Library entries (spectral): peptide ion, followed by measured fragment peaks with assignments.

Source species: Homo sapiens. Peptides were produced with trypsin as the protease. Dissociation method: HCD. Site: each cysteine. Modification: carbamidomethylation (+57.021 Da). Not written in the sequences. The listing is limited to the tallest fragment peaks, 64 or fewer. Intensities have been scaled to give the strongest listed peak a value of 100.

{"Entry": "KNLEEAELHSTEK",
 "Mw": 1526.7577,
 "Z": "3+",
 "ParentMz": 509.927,
 "ms2": [[110.072, 46, "H immonium"], [129.103, 100, "y1-H2O+"], [130.050, 5], [130.087, 29, "y1-NH3+"], [136.076, 5], [147.113, 33, "y1+"], [149.075, 12], [175.119, 12], [183.113, 6], [199.181, 12], [200.140, 31, "internal NL-CO"], [201.087, 5, "internal EA"], [209.093, 5], [215.139, 13, "internal LE-CO"], [225.098, 6, "internal HS"], [226.119, 13, "b2-NH3+"], [228.135, 13, "internal NL"], [241.082, 7], [243.081, 8], [243.132, 12, "internal LE"], [251.150, 6, "internal LH"], [258.146, 6, "y2-H2O+"], [260.107, 12], [276.168, 8], [301.155, 15, "y5++"], [357.176, 7, "internal NLE"], [357.693, 15, "y6++"], [370.687, 7], [377.205, 7, "y3+"], [436.219, 11], [455.190, 6, "internal HSTE"], [457.733, 5, "y8++"], [464.237, 31, "y4+"], [493.221, 6], [503.295, 9], [503.921, 5, "parent-H2O+++"], [504.252, 19, "parent-NH3+++"], [513.250, 5, "y9-H2O++"], [567.281, 5, "b10-H2O++"], [575.796, 7], [577.771, 8, "y10-H2O++"], [583.283, 5, "y5-H2O+"], [584.794, 10], [601.295, 33, "y5+"], [614.317, 9, "b5+"], [617.805, 5, "b11-H2O++"], [632.339, 14], [641.340, 15], [643.317, 9, "y11++"], [682.822, 5, "b12-NH3++"], [685.351, 11, "b6+"], [691.341, 6, "b12++"], [700.345, 10, "y12++"], [714.379, 15, "y6+"], [761.380, 47], [797.380, 6, "b7-NH3+"], [814.391, 13, "b7+"], [843.418, 9, "y7+"], [872.412, 12], [889.442, 11], [914.460, 12, "y8+"], [927.477, 7, "b8+"], [1043.502, 11, "y9+"], [1172.540, 12, "y10+"]]}
Match confidence: firm

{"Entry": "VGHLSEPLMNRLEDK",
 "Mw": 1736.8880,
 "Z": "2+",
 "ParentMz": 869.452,
 "ms2": [[120.081, 5], [129.102, 15, "a2+"], [130.086, 5, "y1-NH3+"], [136.076, 3], [138.066, 6], [147.113, 7, "y1+"], [167.093, 3, "internal GH-CO"], [175.119, 6], [195.088, 9, "internal GH"], [210.025, 5], [223.155, 11, "internal HL-CO"], [250.167, 3], [251.150, 17, "internal HL"], [260.108, 3], [262.139, 6, "y2+"], [266.161, 6, "a3+"], [276.145, 8, "b3-H2O+"], [294.156, 100, "b3+"], [307.145, 4], [308.172, 8, "internal GHL"], [332.198, 4], [336.167, 3], [373.172, 3, "y3-H2O+"], [379.246, 20, "a4+"], [389.146, 4], [407.240, 28, "b4+"], [439.222, 5], [466.278, 3, "a5+"], [467.223, 5, "internal HLSE"], [476.261, 7, "b5-H2O+"], [492.219, 5], [494.273, 12, "b5+"], [506.237, 3], [524.246, 5], [535.236, 7], [577.311, 3], [595.321, 7, "a6+"], [605.305, 16, "b6-H2O+"], [623.314, 25, "b6+"], [774.405, 5, "y6+"], [791.406, 6, "y13++"], [796.900, 3], [820.417, 3], [854.453, 3], [860.442, 3, "parent-H2O++"], [860.938, 4, "parent-NH3++"], [905.454, 4, "y7+"], [969.482, 13], [987.494, 8], [1097.576, 4, "y9-H2O+"], [1098.551, 8], [1099.568, 4], [1115.588, 63, "y9+"], [1185.563, 12], [1203.579, 6], [1244.630, 12, "y10+"], [1293.716, 3], [1298.645, 4], [1313.652, 5, "y11-H2O+"], [1314.636, 5, "y11-NH3+"], [1316.644, 4], [1331.663, 49, "y11+"], [1444.746, 18, "y12+"], [1476.750, 3, "b13+"]]}
Match confidence: firm